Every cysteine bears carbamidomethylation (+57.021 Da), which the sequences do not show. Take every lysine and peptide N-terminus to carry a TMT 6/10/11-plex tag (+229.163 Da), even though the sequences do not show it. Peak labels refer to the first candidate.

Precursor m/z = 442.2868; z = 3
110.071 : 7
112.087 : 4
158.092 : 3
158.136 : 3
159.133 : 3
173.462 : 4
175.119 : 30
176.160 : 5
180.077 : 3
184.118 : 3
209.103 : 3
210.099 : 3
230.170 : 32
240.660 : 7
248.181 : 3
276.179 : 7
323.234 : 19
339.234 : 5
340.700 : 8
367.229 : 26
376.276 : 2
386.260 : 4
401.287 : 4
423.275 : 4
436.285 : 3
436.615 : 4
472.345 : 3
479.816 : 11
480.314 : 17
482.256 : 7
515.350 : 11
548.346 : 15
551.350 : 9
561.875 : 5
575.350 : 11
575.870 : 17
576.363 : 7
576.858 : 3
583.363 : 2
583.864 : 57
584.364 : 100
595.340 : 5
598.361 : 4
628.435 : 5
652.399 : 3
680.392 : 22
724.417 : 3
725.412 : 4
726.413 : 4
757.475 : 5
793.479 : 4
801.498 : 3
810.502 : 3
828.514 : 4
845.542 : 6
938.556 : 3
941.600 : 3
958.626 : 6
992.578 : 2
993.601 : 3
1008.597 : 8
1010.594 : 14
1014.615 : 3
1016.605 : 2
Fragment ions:
175.119 y1
323.234 y3 2+
845.542 y5
423.275 y5 2+
958.626 y6
479.816 y6 2+
367.229 b1
184.118 b1 2+
480.314 b2
240.660 b2 2+
551.350 b3
276.179 b3 2+
680.392 b4
340.700 b4 2+
793.479 b5
575.870 b6 2+
158.092 y1-NH3
515.350 y2-NH3
628.435 y3-NH3
757.475 y4-NH3
828.514 y5-NH3
941.600 y6-NH3
339.234 a1
652.399 a4
436.285 precursor-H2O 3+
436.615 precursor-NH3 3+
110.071 imm H
112.087 imm R-NH3
230.170 intact tag
Plausible peptides: {"HLAEIKR": "secure, 99%"}
PTMs: only the fixed ones; Chemical formula: C54[13C]8H107N15[15N]2O14; Precursor error: -0.5 ppm; Matched intensity: 48%; Bonds covered: 6 of 6; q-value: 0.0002; From protein: Tumor protein D52 (TPD52, P55327); Protein positions: 103-109; Order not shown by the fragments: none

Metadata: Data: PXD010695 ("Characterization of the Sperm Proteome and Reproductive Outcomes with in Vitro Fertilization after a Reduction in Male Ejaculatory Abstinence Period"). In terms of species, the sample is from Homo sapiens. Conditions of this sample: material: sperm from semen; clinical group: normal. The digesting enzyme was trypsin. Note that the data were acquired on Orbitrap Fusion with HCD fragmentation.